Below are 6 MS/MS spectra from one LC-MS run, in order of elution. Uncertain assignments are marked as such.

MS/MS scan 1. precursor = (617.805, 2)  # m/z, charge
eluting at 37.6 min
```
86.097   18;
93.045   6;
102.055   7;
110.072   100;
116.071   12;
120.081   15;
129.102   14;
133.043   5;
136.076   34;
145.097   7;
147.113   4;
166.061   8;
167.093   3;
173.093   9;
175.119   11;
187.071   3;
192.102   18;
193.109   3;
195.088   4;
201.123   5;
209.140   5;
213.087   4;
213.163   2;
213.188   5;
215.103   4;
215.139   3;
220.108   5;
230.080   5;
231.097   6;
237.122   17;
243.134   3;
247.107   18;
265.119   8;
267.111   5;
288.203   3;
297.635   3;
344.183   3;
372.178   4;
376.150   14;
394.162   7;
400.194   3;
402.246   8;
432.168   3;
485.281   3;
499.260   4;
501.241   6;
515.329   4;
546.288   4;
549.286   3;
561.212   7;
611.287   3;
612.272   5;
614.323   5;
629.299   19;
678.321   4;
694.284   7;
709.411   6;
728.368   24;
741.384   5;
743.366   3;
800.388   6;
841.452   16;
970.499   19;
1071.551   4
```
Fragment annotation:
116.071: y1
173.093: y2
501.241: y5
629.299: y6
728.368: y7
841.452: y8
970.499: y9
1071.551: y10
265.119: b2
394.162: b3
612.272: y6-NH3
247.107: b2-H2O
376.150: b3-H2O
237.122: a2
344.183: int(TEL)
400.194: int(QRN[+0.9840])
499.260: int(VQRN[+0.9840])
86.097: imm(L/I)
102.055: imm(E)
136.076: imm(Y)
Ranked matches:
* YTELVQRN[+0.9840]GGP - 0.90
Calculated mass: 1233.5990 Da
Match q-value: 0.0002
Protein match: Uncharacterized protein (DPMN_109762, A0A9D4KAV0)
Residues: 417-427
Taxon: Dreissena polymorpha

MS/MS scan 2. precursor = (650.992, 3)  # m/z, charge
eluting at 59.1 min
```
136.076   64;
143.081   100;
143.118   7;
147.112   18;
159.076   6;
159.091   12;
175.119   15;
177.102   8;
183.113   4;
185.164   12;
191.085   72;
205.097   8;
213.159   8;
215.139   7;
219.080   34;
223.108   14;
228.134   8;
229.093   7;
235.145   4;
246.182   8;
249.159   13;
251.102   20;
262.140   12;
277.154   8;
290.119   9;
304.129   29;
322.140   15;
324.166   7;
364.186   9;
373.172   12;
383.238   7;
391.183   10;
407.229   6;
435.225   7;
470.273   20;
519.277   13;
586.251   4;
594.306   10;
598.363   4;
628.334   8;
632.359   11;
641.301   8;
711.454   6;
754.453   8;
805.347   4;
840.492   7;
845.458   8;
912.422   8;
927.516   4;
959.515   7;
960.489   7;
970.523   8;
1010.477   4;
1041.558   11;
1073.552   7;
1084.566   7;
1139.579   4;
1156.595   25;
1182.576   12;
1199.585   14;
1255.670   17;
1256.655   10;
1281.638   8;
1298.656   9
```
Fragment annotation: no assignments
Ranked matches: unknown

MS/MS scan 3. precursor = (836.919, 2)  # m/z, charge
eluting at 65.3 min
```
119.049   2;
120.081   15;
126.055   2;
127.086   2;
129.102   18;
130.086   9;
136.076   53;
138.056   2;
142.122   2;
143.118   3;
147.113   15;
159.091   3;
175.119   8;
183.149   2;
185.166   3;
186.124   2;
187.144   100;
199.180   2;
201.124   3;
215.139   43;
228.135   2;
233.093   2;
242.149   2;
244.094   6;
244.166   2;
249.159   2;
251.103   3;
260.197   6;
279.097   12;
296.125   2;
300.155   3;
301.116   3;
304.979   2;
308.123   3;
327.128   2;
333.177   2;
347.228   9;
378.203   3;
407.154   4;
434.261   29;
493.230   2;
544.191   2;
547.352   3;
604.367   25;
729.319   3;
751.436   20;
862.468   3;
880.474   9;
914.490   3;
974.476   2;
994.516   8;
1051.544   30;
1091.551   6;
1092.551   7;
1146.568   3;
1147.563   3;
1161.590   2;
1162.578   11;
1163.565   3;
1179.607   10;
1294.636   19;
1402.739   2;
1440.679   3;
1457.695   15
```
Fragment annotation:
147.113: y1
260.197: y2
347.228: y3
434.261: y4
604.367: y6
751.436: y7
880.474: y8
994.516: y9
1051.544: y10
1179.607: y11
1294.636: y12
1457.695: y13
215.139: b2
378.203: b3
493.230: b4
129.102: y1-H2O
130.086: y1-NH3
862.468: y8-H2O
1161.590: y11-H2O
1162.578: y11-NH3
1440.679: y13-NH3
187.144: a2
201.124: int(IS)
244.094: int(DQ)
251.103: int(YD-CO)
279.097: int(YD)
301.116: int(DQG)
407.154: int(YDQ)
120.081: imm(F)
136.076: imm(Y)
Ranked matches:
* TLYDQGNEFGISSIK with an M+1 precursor - 0.99
Calculated mass: 1670.8152 Da
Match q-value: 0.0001
Protein match: NodB homology domain-containing protein (DPMN_078222, A0A9D3YNE7)
Residues: 99-113
Taxon: Dreissena polymorpha

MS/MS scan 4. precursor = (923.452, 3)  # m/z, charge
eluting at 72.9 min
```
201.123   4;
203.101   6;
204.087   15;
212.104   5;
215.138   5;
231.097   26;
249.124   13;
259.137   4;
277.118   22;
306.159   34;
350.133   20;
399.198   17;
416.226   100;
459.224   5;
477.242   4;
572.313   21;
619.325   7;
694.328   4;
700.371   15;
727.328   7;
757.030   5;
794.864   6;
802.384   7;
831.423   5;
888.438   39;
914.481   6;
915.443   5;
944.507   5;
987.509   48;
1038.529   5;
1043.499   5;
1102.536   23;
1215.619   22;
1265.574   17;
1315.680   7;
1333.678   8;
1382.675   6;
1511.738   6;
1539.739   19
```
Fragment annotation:
416.226: y4
572.313: y6
700.371: y7
831.423: y8
888.438: y9
987.509: y10
1102.536: y11
1215.619: y12
231.097: b2
1265.574: b11
399.198: y4-NH3
203.101: a2
215.138: int(IT)
Ranked matches:
* TEITYNKDGDQWVIDVGMQGVPGSR with an M+3 precursor - 0.90
Calculated mass: 2764.3126 Da
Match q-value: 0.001
Protein match: Uncharacterized protein (DPMN_151279, A0A9D4FF02)
Residues: 41-65
Taxon: Dreissena polymorpha

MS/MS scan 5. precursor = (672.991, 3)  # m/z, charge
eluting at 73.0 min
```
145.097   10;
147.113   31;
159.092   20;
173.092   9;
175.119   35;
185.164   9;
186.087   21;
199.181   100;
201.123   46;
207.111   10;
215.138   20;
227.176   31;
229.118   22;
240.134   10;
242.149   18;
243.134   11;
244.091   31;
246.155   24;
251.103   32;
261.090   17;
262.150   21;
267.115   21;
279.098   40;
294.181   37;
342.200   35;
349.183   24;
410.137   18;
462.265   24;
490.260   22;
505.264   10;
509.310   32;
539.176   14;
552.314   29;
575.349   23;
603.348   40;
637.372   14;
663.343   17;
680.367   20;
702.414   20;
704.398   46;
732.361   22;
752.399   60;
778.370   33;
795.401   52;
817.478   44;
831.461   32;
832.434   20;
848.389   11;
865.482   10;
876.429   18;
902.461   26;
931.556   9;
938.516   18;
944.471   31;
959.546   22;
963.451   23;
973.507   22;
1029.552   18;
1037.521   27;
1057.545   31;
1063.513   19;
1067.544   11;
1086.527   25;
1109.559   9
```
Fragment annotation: no assignments
Ranked matches: unknown

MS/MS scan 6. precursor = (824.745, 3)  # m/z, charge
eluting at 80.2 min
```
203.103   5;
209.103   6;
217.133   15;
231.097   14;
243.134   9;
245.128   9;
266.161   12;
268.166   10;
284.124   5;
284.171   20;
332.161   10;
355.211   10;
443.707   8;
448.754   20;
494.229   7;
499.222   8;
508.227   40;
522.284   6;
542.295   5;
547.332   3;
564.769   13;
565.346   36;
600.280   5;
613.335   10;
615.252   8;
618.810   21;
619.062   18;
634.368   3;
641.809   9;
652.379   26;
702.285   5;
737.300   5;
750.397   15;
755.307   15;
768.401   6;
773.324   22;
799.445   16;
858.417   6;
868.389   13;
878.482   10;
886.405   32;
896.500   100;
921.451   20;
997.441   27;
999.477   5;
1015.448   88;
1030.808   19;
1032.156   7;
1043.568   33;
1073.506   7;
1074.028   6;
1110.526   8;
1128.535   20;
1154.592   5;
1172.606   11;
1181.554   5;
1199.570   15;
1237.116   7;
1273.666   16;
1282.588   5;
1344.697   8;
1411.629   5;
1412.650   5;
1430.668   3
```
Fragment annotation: no assignments
Ranked matches: none found

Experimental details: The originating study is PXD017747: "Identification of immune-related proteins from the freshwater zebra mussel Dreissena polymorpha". The sample analysed here came from Dreissena polymorpha. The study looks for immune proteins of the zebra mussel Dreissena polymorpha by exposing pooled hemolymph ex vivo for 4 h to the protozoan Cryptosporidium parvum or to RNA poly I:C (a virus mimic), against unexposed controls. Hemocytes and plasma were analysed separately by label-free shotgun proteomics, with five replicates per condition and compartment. The protease used was trypsin. The experiment used Q Exactive HF as its mass spectrometer.